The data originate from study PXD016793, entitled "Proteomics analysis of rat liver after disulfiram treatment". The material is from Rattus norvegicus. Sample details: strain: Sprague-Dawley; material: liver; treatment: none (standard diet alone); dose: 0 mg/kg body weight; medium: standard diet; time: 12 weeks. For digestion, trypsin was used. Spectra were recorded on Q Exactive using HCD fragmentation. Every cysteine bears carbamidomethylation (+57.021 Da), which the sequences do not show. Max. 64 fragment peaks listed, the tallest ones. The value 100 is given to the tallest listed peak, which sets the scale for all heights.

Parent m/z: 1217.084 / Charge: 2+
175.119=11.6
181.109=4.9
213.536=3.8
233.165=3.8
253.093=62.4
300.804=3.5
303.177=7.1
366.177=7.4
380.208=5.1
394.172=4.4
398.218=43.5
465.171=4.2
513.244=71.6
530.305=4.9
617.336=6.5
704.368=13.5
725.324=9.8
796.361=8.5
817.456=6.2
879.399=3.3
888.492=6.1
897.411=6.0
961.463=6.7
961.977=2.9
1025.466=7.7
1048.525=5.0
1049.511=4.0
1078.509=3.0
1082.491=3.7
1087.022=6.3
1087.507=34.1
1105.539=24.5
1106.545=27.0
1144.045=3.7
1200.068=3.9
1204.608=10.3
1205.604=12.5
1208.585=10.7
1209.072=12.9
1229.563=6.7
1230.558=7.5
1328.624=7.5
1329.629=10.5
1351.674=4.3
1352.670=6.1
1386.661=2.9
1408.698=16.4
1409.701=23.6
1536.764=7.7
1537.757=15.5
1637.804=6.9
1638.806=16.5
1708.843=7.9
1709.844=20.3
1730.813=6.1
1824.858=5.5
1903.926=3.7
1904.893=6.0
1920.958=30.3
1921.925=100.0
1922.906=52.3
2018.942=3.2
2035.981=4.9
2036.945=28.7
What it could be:
1. FLHDPDATQGFVGCALSSNIQR | firm, 99%
Modifications: only the fixed ones
Elemental formula: C105H161N31O34S
Share of listed intensity explained: 55%
Backbone bonds with an ion: 17 of 21
Organism: Rattus norvegicus
Stretches of unproven order: F1-H3, P5-D6, N19-I20
Fragment assignments: 175.12 = y1+; 303.18 = y2+; 530.31 = y4+; 617.34 = y5+; 704.37 = y6+; 817.46 = y7+; 888.49 = y8+; 1048.53 = y9+; 1105.54 = y10+; 1204.61 = y11+; 1351.67 = y12+; 1408.70 = y13+; 1536.76 = y14+; 1637.80 = y15+; 1708.84 = y16+; 398.22 = b3+; 513.24 = b4+; 725.32 = b6+; 796.36 = b7+; 897.41 = b8+; 1025.47 = b9+; 1082.49 = b10+; 1229.56 = b11+; 1328.62 = b12+; 2018.94 = y19-NH3+; 380.21 = b3-H2O+; 879.40 = b8-H2O+; 233.17 = a2+; 253.09 = internal HD; 366.18 = internal LHD; 465.17 = internal HDPD; 1106.55 = y10+ iso1; 1205.60 = y11+ iso1; 1230.56 = b11+ iso1; 1329.63 = b12+ iso1; 1352.67 = y12+ iso1; 1409.70 = y13+ iso1